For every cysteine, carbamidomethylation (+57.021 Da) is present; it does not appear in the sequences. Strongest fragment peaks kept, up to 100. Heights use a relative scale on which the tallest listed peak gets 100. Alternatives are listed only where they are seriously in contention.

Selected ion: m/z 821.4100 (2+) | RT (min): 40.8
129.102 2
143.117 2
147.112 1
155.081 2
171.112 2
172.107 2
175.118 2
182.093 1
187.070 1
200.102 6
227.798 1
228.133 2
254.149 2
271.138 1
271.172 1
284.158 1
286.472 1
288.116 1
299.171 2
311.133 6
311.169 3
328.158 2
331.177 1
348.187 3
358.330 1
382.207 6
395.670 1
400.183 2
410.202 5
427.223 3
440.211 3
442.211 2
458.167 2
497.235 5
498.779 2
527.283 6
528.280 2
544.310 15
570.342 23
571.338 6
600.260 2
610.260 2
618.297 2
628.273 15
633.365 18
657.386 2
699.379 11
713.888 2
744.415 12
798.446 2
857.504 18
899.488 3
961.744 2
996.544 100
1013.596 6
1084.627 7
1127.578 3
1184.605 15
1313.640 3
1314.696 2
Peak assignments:
- 175.118: y1 +R
- 570.342: y5
- 699.379: y6 +E
- 798.446: y7 +V
- 899.488: y8 +T
- 996.544: y9 +P
- 498.779: y9²⁺
- 1127.578: y10 +M
- 1184.605: y11 +G
- 1313.640: y12 +E
- 171.112: b2 +GL
- 228.133: b3 +G
- 311.169: b4-H2O
- 440.211: b5-H2O
- 497.235: b6-H2O
- 628.273: b7-H2O
- 143.117: a2
- 155.081: int(PG)
- 187.070: int(EG)
- 288.116: int(GTE)
- 299.171: int(GLQ)
Proposed peptide: GLGTEGMPTVEPGLQR
Match confidence: 0.90
Molecular formula: C69H116N20O24S | Precursor mass error: -8.4 ppm | Explained intensity: 56% | From protein: Putative RNA-binding protein 15B (RBM15B, Q8NDT2) | Protein positions: 803-818 | Species: Homo sapiens

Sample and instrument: The material is from Homo sapiens. Ion dissociation was performed by HCD.